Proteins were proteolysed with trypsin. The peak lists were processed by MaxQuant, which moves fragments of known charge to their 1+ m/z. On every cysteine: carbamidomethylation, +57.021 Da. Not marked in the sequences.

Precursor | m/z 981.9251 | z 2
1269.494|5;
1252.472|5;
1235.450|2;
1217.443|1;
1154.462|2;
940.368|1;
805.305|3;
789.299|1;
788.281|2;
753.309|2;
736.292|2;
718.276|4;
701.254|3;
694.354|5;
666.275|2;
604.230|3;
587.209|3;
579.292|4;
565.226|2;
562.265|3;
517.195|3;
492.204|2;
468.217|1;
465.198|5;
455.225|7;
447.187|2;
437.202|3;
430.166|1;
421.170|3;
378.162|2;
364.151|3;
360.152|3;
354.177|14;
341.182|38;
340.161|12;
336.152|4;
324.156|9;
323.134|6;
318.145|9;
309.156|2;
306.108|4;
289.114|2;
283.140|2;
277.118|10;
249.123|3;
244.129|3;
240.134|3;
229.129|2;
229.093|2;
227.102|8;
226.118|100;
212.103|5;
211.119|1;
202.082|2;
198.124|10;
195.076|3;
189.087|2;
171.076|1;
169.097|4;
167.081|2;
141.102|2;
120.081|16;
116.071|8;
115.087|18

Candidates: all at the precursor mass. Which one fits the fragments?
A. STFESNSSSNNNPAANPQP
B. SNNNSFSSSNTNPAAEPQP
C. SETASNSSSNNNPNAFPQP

A
Matching b and y ions: 11 for A, 6 for B and 3 for C.

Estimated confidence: almost certain
Fragment assignments: y1 = 116.071, immonium F = 120.081, b2-H2O = 171.076, b2 = 189.087, y2-H2O = 226.118, y2-NH3 = 227.102, int. PAA = 240.134, y2 = 244.129, int. NPA = 283.140, int. SNS = 289.114, b3-H2O = 318.145, y3-NH3 = 324.156, b3 = 336.152, int. NPQ = 340.161, y3 = 341.182, int. NPAA = 354.177, int. FES = 364.151, int. SNNN = 430.166, a4 = 437.202, b4-H2O = 447.187, y4 = 455.225, b4 = 465.198, int. PAANPQ = 579.292, b6 = 666.275, y7 = 694.354, b7 = 753.309, b12-NH3 = 1252.472, b12 = 1269.494